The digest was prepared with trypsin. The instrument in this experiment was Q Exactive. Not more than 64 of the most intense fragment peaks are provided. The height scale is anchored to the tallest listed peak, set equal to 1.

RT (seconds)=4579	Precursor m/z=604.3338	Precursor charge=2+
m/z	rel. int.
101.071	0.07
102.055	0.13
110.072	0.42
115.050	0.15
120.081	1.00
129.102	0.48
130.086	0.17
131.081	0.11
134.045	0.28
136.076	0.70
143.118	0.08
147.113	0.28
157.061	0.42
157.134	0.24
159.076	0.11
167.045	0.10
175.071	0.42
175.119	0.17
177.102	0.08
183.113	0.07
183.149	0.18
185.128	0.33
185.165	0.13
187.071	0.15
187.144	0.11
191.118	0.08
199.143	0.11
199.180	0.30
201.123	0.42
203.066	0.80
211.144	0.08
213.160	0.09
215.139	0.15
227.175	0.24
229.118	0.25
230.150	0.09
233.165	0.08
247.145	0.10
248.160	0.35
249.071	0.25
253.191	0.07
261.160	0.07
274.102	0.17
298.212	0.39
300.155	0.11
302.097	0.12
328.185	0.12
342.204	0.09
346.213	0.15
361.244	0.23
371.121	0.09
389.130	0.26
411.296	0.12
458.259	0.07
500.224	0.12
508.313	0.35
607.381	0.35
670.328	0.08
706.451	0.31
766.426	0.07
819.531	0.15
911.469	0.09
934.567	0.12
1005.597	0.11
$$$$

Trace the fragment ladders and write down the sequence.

A precursor at m/z 604.3338 with charge 2+ means a neutral mass of 1206.653 Da.

y series, reading in from the C-terminus, initial value water plus a proton (19.018):
y1 147.113: +128.095 = K
y2 248.160: +101.047 = T
y3 361.244: +113.084 = L/I
y4 508.313: +147.069 = F
y5 607.381: +99.068 = V
y6 706.451: +99.070 = V
y7 819.531: +113.080 = L/I
y8 934.567: +115.036 = D
y9 1005.597: +71.030 = A
Gap from the last y ion to MH+: 202.06 = a gap that fits A + M, or C + V, or D + S (order open)

b ladder (N-terminus first), start = proton (1.007):
b2 203.066: +202.059 = a gap that fits A + M, or C + V, or D + S (order open)
b3 274.102: +71.036 = A
b4 389.130: +115.028 = D

From these steps alone: {202.059}ADLVVFLTK. Read L as L or I.

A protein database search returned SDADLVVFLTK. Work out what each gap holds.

Gap 202.059 -> SD (202.059)
Calculated mass 1206.650 Da; observed 1206.653 Da.

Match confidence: 0.99
Fragment assignments: 120.08 immonium F | 129.10 y1-H2O | 130.09 y1-NH3 | 147.11 y1 | 175.07 a2 | 203.07 b2 | 230.15 y2-H2O | 248.16 y2 | 274.10 b3 | 300.16 int. ADL | 302.10 int. DAD | 328.19 int. DLV | 346.21 int. VVF | 361.24 y3 | 371.12 b4-H2O | 389.13 b4 | 508.31 y4 | 607.38 y5 | 706.45 y6 | 819.53 y7 | 934.57 y8 | 1005.60 y9